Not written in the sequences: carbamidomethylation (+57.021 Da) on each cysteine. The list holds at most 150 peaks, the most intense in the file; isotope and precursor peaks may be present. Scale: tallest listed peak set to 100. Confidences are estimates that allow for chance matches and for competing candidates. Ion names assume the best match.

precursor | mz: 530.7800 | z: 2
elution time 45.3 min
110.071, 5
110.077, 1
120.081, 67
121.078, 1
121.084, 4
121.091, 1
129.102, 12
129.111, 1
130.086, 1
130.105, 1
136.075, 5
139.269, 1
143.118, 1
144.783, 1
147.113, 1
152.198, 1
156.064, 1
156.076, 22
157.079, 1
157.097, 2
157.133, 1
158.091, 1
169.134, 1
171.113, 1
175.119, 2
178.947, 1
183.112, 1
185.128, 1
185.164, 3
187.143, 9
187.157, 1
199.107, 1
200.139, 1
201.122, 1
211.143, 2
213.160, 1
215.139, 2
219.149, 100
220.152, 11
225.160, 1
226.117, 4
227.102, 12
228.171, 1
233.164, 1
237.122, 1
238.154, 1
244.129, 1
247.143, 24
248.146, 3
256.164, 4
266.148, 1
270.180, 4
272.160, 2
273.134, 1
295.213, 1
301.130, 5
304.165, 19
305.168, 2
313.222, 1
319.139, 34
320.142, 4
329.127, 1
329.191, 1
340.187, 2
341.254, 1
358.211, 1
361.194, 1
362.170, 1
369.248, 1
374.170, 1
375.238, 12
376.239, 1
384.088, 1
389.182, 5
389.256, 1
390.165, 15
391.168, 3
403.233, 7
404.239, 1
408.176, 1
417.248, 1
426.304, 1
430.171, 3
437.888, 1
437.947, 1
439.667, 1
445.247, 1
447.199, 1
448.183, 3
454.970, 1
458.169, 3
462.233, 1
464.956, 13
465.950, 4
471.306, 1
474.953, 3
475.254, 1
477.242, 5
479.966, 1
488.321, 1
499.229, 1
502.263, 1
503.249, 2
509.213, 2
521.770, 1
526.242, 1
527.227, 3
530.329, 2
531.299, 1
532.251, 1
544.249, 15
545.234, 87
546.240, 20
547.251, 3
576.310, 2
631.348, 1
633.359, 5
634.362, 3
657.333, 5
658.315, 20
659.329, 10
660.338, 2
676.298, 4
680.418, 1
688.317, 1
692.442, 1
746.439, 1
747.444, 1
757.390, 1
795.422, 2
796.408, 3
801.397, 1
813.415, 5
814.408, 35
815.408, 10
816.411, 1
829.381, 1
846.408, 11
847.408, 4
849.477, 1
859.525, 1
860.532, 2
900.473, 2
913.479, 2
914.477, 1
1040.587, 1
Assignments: 156.08 = y1, 319.14 = y2, 448.18 = y3, 545.23 = y4, 658.32 = y5, 757.39 = y6, 814.41 = y7, 913.48 = y8, 247.14 = b2, 304.17 = b3, 403.23 = b4, 301.13 = y2-H2O, 430.17 = y3-H2O, 527.23 = y4-H2O, 219.15 = a2, 375.24 = a4, 521.77 = precursor-H2O²⁺, 129.10 = internal-VG-CO, 157.10 = internal-VG, 185.16 = internal-VI-CO, 199.11 = internal-PQ(+0.98)-CO, 211.14 = internal-IP, 213.16 = internal-VI, 227.10 = internal-PQ(+0.98), 256.16 = internal-VGV, 270.18 = internal-GVI, 340.19 = internal-IPQ(+0.98), 369.25 = internal-VGVI, 390.17 = internal-PQ(+0.98)Y, 503.25 = internal-IPQ(+0.98)Y, 110.07 = H immonium, 120.08 = F immonium, 136.08 = Y immonium, 121.08 = F immonium isotope, 130.11 = internal-VG-CO isotope, 157.08 = y1 isotope, 220.15 = a2 isotope, 248.15 = b2 isotope, 305.17 = b3 isotope, 320.14 = y2 isotope, 376.24 = a4 isotope, 391.17 = internal-PQ(+0.98)Y isotope, 404.24 = b4 isotope, 546.24 = y4 isotope, 815.41 = y7 isotope, 816.41 = y7 2nd isotope, 914.48 = y8 isotope
Putative peptide: FVGVIPQ(+0.98)YH (prob. 90%)
Modified residues: deamidation on Q7
Elemental formula: C52H73N11O13
Bond coverage: 8 of 8
From protein: Raftlin (RFTN1, Q14699)
Neutral mass: 1059.545 Da

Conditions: Species sampled: Homo sapiens. Note that fragmentation was by HCD.